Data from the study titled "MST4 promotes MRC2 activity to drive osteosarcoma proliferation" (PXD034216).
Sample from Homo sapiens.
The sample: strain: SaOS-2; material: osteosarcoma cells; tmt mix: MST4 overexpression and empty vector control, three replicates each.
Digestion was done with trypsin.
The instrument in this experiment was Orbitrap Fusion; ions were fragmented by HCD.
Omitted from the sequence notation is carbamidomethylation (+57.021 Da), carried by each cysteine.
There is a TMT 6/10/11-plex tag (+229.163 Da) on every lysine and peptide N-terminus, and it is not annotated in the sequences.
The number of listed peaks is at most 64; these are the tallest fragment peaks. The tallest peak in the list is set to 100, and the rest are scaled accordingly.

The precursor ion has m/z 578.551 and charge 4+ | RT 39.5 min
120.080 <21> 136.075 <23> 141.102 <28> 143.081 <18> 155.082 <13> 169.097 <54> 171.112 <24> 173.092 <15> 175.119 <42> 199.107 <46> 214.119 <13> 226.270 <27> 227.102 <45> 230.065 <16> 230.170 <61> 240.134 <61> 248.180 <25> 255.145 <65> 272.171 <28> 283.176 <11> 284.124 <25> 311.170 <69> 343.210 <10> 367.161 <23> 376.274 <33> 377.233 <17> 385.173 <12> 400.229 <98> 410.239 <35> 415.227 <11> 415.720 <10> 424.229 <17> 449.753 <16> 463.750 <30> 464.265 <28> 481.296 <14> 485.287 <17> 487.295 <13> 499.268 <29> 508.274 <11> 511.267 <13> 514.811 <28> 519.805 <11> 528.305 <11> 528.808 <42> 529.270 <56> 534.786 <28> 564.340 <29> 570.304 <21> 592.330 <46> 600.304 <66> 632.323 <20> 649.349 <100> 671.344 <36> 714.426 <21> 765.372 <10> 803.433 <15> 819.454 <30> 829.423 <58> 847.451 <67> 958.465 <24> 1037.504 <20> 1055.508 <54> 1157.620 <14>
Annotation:
175.12,y1+
272.17,y2+
343.21,y3+
400.23,y4+
529.27,y5+
600.30,y6+
671.34,y7+
829.42,y9+
958.47,y10+
1055.51,y11+
377.23,b1+
464.27,b2+
592.33,b3+
649.35,b4+
847.45,b6+
1157.62,b10+
255.15,y2-NH3+
511.27,y5-H2O+
1037.50,y11-H2O+
632.32,b4-NH3+
564.34,a3+
819.45,a6+
141.10,int. PA-CO
143.08,int. AA
155.08,int. GP
169.10,int. PA
171.11,int. AV
173.09,int. TA
199.11,int. PT
214.12,int. AAA
227.10,int. PE
240.13,int. PAA
284.12,int. PEG
311.17,int. PAAA
385.17,int. PEGT
410.24,int. PAAAV
120.08,F immonium
230.17,whole tag
Proposed sequence: FSQGPTPAAAVPEGTAAEGAPR
Probability correct: 99%
Monoisotopic mass: 2310.1807 Da
Taxon: Homo sapiens
Order not shown by the fragments: P5-T6, P7-A10, G14-T15